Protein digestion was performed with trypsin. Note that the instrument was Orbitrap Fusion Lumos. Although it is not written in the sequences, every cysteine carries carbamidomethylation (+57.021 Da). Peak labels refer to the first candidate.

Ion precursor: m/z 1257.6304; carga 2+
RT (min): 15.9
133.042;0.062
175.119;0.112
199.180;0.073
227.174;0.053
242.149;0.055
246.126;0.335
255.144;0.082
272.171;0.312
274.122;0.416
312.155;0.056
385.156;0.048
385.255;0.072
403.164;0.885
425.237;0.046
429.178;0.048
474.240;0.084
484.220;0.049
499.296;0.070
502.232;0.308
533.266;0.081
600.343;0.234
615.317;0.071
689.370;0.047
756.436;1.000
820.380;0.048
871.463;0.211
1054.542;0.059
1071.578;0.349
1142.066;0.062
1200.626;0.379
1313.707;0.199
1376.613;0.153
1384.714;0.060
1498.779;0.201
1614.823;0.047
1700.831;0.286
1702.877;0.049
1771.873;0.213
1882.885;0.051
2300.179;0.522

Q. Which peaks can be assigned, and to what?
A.
y7: 756.436
b3: 403.164
b2: 274.122
y11: 1200.626
y10: 1071.578
a2: 246.126
y2: 272.171
b4: 502.232
y16: 1700.831
y5: 600.343
y17: 1771.873
y8: 871.463
y14: 1498.779
y12: 1313.707
y1: 175.119
a4: 474.240
y2-NH3: 255.144
y3: 385.255
b5: 615.317
y4: 499.296
a1: 133.042
y10-NH3: 1054.542
int(LQ): 242.149
b4-H2O: 484.220
b3-H2O: 385.156

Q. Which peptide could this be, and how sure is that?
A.
1. CLEVLQASDNAIESLDGVTNLPR: firm

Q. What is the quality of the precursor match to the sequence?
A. The m/z calculates to 1257.6289, so the error is +1.2 ppm.

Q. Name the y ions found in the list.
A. y1, y2, y3, y4, y5, y7, y8, y10, y11, y12, y14, y16 and y17.

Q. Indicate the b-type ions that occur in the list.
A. b2, b3, b4 and b5.

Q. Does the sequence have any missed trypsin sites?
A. No.